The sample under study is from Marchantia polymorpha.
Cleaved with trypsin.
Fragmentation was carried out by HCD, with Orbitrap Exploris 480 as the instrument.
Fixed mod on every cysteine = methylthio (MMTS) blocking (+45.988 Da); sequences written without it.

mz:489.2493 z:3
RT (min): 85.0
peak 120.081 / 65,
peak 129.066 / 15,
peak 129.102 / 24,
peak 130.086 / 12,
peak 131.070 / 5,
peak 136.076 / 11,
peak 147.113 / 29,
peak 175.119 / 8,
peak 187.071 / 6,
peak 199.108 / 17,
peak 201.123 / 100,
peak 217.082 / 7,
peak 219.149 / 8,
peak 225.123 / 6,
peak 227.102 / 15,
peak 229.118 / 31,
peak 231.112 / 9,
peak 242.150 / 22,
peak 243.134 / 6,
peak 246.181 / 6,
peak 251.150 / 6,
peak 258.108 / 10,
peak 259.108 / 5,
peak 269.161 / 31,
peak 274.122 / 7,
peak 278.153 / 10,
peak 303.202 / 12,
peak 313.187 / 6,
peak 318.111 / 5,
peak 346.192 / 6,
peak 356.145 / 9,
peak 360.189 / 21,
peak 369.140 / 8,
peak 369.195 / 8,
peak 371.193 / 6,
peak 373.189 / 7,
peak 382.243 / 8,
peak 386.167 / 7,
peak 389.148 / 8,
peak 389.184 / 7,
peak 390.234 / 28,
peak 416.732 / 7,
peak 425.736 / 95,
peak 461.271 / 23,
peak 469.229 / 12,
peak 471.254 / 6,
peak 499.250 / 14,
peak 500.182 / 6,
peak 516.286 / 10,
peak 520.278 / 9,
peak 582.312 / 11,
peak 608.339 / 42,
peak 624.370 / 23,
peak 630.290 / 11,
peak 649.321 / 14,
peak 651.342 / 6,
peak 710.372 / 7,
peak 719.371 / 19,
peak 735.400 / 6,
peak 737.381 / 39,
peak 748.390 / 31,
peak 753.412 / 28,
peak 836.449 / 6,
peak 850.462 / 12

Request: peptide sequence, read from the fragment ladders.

The neutral mass calculated from the precursor m/z 489.2493 and charge 3+ is 1464.726 Da.

From a start of water plus a proton (19.018), the y ions read from the C-terminal end:
y1 147.113: +128.095 = K
y2 246.181: +99.068 = V
y3 303.202: +57.021 = G
y4 390.234: +87.032 = S
y5 461.271: +71.037 = A
y6 608.339: +147.068 = F
y7 737.381: +129.042 = E
y8 836.449: +99.068 = V
Difference between MH+ and the last y ion: 629.28 = residues not identified by this step

The b series goes from the N-terminus, and its starting value is a proton (1.007):
b2 242.150: +241.143 = a gap that could be L/I + Q
b3 313.187: +71.037 = A
b(n) 499.250: +186.063 = a gap that could be W, or A + D, or E + G
b(n) 630.290: +131.040 = M

The steps fix {241.143}A{186.063}MVEFASGVK, where a mass stands for residues that they leave open.

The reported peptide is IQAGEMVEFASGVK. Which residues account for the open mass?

241.143 = IQ (calculated 241.143)
186.063 = GE (calculated 186.064)
Calculated mass 1464.728 Da; observed 1464.726 Da.

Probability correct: 99%
Assigned peaks: 120.081 (imm(F)), 129.102 (y1-H2O), 130.086 (y1-NH3), 147.113 (y1), 225.123 (b2-NH3), 242.150 (b2), 246.181 (y2), 258.108 (internal AGE), 303.202 (y3), 313.187 (b3), 318.111 (internal GEM), 360.189 (y7-H2O++), 369.195 (y7++), 386.167 (internal QAGE), 389.148 (internal AGEM), 390.234 (y4), 461.271 (y5), 471.254 (a5), 499.250 (b5), 608.339 (y6), 630.290 (b6), 719.371 (y7-H2O), 737.381 (y7), 836.449 (y8)